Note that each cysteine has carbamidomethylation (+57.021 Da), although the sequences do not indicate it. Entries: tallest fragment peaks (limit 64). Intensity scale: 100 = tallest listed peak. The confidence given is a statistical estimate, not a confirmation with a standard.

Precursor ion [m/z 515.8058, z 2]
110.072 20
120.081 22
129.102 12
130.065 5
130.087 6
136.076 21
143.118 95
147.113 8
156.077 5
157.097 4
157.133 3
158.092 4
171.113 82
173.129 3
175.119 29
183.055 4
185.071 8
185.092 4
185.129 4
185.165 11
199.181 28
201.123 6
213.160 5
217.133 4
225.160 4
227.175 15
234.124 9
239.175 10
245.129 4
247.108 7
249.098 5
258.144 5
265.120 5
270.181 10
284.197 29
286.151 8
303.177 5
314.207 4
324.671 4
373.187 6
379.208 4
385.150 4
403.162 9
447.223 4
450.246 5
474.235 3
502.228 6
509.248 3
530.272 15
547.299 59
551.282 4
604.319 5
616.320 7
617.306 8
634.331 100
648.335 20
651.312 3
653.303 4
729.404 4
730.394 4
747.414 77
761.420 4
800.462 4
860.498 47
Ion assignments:
634.33	y5
143.12	a2
171.11	b2
747.41	y6
547.30	y4
860.50	y7
284.20	b3
175.12	y1
199.18	int. IL-CO
120.08	imm(F)
530.27	y4-NH3
227.18	int. IL
185.17	int. VI-CO
617.31	y5-NH3
286.15	y2-NH3
616.32	y5-H2O
373.19	int. PFQ
201.12	int. LS
213.16	int. VI
450.25	y3
303.18	y2
157.10	int. SP-CO
185.09	int. SP
314.21	int. ILS
245.13	int. PF
158.09	y1-NH3
729.40	y6-H2O
217.13	int. PF-CO
730.39	y6-NH3
173.13	int. LS-CO
Hits:
* AVILSPFQR (firm, 99%)
Modifications: none | Calculated mass: 1029.5971 Da | Share of listed intensity explained: 75% | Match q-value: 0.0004 | Precursor neutral mass: 1029.597 Da

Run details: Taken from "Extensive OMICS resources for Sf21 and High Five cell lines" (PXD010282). Organisms in this study: Spodoptera frugiperda and Trichoplusia ni. Experimental condition: strain: Sf21; material: cells; extract: tryptic peptides, high pH reversed-phase prefractionated; method: MaxQuant Andromeda peak list, HCD FTMS. Cleavage enzyme: trypsin. Peaks come from MaxQuant's processed lists, in which most multiply charged fragments are given as 1+.